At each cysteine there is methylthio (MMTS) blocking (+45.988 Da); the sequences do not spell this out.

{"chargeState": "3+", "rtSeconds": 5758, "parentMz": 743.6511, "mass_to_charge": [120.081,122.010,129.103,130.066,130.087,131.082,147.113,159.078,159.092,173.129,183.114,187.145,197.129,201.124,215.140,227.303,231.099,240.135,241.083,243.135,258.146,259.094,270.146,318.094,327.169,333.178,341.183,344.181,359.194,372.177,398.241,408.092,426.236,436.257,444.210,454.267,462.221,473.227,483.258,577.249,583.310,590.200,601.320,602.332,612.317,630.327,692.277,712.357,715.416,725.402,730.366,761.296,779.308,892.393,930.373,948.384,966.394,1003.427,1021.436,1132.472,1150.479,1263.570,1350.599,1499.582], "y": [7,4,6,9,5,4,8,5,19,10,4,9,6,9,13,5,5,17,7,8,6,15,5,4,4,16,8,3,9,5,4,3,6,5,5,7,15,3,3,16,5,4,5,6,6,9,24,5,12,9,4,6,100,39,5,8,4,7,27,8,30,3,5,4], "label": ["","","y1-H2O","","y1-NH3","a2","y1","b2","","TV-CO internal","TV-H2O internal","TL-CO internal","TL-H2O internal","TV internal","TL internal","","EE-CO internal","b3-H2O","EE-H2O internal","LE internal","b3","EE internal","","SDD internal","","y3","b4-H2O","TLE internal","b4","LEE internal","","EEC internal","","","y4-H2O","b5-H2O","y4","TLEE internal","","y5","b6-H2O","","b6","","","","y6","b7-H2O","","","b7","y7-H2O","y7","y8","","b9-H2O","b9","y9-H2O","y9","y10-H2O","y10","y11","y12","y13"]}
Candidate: GTVTLEECSIEEISDDEGEK (prob. 0.99)
Calculated mass: 2227.9348 Da
Precursor mass error: -1.5 ppm
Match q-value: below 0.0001
Precursor neutral mass: 2227.931 Da

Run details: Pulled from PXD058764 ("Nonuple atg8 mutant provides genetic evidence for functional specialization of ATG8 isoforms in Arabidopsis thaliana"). The sample under study is from Arabidopsis thaliana. Recorded for this sample: strain: Col-0; material: seedlings, 7-day-old; extract: streptavidin pull-down of biotinylated proteins, on-bead trypsin digest. Proteins were proteolysed with trypsin. For these measurements the instrument was Orbitrap Exploris 480 and fragmentation was done by HCD.